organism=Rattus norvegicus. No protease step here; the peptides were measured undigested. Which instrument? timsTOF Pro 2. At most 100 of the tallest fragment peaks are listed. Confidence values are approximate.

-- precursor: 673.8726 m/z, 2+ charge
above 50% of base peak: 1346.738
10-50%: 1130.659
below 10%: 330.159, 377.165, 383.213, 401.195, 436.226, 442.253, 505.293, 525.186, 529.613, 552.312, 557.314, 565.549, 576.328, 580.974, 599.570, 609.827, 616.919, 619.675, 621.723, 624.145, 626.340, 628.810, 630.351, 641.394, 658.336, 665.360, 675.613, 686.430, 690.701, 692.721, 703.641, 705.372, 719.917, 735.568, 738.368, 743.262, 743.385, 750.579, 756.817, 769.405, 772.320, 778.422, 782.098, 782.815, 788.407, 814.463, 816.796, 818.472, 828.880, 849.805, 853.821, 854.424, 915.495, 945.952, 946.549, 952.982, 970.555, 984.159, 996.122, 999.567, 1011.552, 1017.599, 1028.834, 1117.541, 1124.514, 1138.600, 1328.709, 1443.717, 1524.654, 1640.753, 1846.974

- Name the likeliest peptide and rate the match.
  - SELAKELAKTEK: almost certain

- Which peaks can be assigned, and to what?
  b3 (330.159); b4 (401.195); y4 (505.293); y10-NH3^2+ (557.314); y5 (576.328); y11^2+ (630.351); b6 (658.336); p-NH3^2+ (665.360); y7 (818.472); y8 (946.549); b9 (970.555); y9-H2O (999.567); y9 (1017.599); y10 (1130.659); p (1346.738)

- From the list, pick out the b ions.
  b3, b4, b6 and b9.

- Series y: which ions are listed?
  y4, y5, y7, y8, y9, y10 and y11.

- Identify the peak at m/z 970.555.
  The m/z 970.555 peak is b9, meaning the first 9 residues (SELAKELAK), charge 1+.

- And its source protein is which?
  Microtubule-associated protein 1A (Map1a, P34926), residues 350 to 361 (shared; other genes: 2).